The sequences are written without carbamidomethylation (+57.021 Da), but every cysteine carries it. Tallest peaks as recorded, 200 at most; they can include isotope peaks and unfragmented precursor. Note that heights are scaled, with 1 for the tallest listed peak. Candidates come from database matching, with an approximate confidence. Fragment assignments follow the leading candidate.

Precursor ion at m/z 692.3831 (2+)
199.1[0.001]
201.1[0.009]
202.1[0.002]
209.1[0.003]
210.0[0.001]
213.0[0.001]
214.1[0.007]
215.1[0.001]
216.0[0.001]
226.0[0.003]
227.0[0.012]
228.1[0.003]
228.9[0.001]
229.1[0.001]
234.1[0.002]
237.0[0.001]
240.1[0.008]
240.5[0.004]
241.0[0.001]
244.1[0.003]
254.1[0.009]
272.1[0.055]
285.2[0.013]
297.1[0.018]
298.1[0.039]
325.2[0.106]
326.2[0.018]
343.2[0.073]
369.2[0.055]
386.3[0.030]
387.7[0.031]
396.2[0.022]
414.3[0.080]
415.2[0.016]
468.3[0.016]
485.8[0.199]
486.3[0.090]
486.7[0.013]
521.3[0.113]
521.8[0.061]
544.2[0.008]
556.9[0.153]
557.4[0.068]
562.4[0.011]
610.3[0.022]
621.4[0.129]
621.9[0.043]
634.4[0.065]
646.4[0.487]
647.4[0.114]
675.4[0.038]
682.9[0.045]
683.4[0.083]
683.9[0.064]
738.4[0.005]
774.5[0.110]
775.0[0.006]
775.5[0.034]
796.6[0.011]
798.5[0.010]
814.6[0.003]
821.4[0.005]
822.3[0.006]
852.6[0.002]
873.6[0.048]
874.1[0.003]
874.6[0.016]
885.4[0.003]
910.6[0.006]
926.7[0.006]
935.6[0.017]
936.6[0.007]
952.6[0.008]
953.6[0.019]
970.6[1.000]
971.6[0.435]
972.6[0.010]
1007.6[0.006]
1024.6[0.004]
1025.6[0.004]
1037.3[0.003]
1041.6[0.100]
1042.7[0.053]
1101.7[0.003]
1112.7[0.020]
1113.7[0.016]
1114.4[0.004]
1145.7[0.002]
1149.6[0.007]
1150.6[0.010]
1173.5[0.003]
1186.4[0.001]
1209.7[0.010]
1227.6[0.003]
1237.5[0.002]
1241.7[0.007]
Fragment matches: {"646.4": "y6", "774.5": "y7 +K", "387.7": "y7^2", "873.6": "y8 +V", "970.6": "y9 +P", "485.8": "y9^2", "1041.6": "y10 +A", "521.3": "y10^2", "556.9": "y11^2 +A", "621.4": "y12^2 +E", "272.1": "b3 +AAE", "343.2": "b4 +A", "414.3": "b5 +A", "610.3": "b7 +PV", "325.2": "b4-H2O", "396.2": "b5-H2O", "386.3": "a5", "683.4": "prec-H2O^2", "415.2": "b5 13C", "647.4": "y6 13C", "971.6": "y9 13C", "1042.7": "y10 13C"}
Rank 1: AAEAAPVKPATTTR 0.99
Modified residues: none
Elemental formula: C59H102N18O20
Theoretical neutral mass: 1382.7518 Da
Precursor error: -0.1 ppm
Matched intensity: 77%
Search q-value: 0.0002
Measured neutral mass: 1382.752 Da
Residues whose order the peaks leave open: P9-R14

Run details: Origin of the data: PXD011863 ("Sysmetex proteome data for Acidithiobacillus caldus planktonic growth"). The biological material was derived from Acidithiobacillus caldus. Part of a biomining project studying planktonic and mineral-attached (biofilm) cells of acidophilic bacteria during chalcopyrite bioleaching, alone or in combinations and inoculation orders. This dataset holds proteomes of planktonic Acidithiobacillus caldus cells. Sample conditions: material: planktonic cells. Proteins were cut into peptides with trypsin. MS/MS acquired on LTQ Orbitrap Elite. Fragment m/z values are accurate only to about 0.5.